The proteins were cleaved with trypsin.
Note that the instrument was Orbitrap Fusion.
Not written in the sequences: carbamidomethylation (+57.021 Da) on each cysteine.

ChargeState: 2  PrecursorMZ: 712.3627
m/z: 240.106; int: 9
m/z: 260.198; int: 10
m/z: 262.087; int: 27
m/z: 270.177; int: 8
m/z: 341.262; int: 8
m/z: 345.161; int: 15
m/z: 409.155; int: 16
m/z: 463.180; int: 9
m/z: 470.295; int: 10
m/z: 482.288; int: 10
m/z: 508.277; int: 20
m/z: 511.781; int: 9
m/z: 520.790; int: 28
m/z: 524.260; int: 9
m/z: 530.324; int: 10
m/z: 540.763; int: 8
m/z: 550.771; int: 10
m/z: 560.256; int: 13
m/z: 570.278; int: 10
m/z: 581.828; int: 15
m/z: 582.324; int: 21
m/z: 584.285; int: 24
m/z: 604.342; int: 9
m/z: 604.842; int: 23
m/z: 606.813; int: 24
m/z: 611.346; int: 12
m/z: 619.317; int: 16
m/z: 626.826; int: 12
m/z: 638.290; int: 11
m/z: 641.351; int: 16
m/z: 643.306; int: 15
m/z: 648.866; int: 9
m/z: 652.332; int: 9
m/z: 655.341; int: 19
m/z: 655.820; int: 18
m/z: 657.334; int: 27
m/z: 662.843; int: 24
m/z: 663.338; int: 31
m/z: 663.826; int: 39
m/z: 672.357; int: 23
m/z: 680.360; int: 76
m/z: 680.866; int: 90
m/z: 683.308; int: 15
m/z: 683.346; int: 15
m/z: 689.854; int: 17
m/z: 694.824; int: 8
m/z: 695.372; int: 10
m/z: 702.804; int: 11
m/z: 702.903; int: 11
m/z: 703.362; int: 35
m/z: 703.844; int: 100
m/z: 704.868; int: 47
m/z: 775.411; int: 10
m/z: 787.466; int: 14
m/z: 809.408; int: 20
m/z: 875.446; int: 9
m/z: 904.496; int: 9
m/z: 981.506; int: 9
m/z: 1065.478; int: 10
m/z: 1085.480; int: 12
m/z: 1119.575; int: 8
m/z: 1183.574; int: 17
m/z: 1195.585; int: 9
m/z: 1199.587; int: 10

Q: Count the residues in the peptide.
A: It has 12 residues.

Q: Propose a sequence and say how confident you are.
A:
* NM[Oxidation]FLDKEGNVIK	almost certain

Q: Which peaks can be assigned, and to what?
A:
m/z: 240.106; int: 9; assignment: unknown
m/z: 260.198; int: 10; assignment: y2
m/z: 262.087; int: 27; assignment: b2
m/z: 270.177; int: 8; assignment: unknown
m/z: 341.262; int: 8; assignment: unknown
m/z: 345.161; int: 15; assignment: unknown
m/z: 409.155; int: 16; assignment: b3
m/z: 463.180; int: 9; assignment: unknown
m/z: 470.295; int: 10; assignment: unknown
m/z: 482.288; int: 10; assignment: unknown
m/z: 508.277; int: 20; assignment: unknown
m/z: 511.781; int: 9; assignment: unknown
m/z: 520.790; int: 28; assignment: unknown
m/z: 524.260; int: 9; assignment: unknown
m/z: 530.324; int: 10; assignment: y5
m/z: 540.763; int: 8; assignment: unknown
m/z: 550.771; int: 10; assignment: unknown
m/z: 560.256; int: 13; assignment: unknown
m/z: 570.278; int: 10; assignment: unknown
m/z: 581.828; int: 15; assignment: y10(2+)
m/z: 582.324; int: 21; assignment: y10(2+)+i
m/z: 584.285; int: 24; assignment: unknown
m/z: 604.342; int: 9; assignment: unknown
m/z: 604.842; int: 23; assignment: unknown
m/z: 606.813; int: 24; assignment: unknown
m/z: 611.346; int: 12; assignment: unknown
m/z: 619.317; int: 16; assignment: unknown
m/z: 626.826; int: 12; assignment: unknown
m/z: 638.290; int: 11; assignment: unknown
m/z: 641.351; int: 16; assignment: y6-H2O
m/z: 643.306; int: 15; assignment: unknown
m/z: 648.866; int: 9; assignment: unknown
m/z: 652.332; int: 9; assignment: unknown
m/z: 655.341; int: 19; assignment: y11(2+)
m/z: 655.820; int: 18; assignment: unknown
m/z: 657.334; int: 27; assignment: unknown
m/z: 662.843; int: 24; assignment: unknown
m/z: 663.338; int: 31; assignment: unknown
m/z: 663.826; int: 39; assignment: unknown
m/z: 672.357; int: 23; assignment: unknown
m/z: 680.360; int: 76; assignment: unknown
m/z: 680.866; int: 90; assignment: unknown
m/z: 683.308; int: 15; assignment: unknown
m/z: 683.346; int: 15; assignment: unknown
m/z: 689.854; int: 17; assignment: unknown
m/z: 694.824; int: 8; assignment: unknown
m/z: 695.372; int: 10; assignment: unknown
m/z: 702.804; int: 11; assignment: unknown
m/z: 702.903; int: 11; assignment: unknown
m/z: 703.362; int: 35; assignment: p-H2O(2+)
m/z: 703.844; int: 100; assignment: p-NH3(2+)
m/z: 704.868; int: 47; assignment: unknown
m/z: 775.411; int: 10; assignment: unknown
m/z: 787.466; int: 14; assignment: y7
m/z: 809.408; int: 20; assignment: unknown
m/z: 875.446; int: 9; assignment: unknown
m/z: 904.496; int: 9; assignment: unknown
m/z: 981.506; int: 9; assignment: unknown
m/z: 1065.478; int: 10; assignment: b9
m/z: 1085.480; int: 12; assignment: unknown
m/z: 1119.575; int: 8; assignment: unknown
m/z: 1183.574; int: 17; assignment: unknown
m/z: 1195.585; int: 9; assignment: unknown
m/z: 1199.587; int: 10; assignment: unknown

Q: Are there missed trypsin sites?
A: Cleavage was missed after K6, for a total of 1.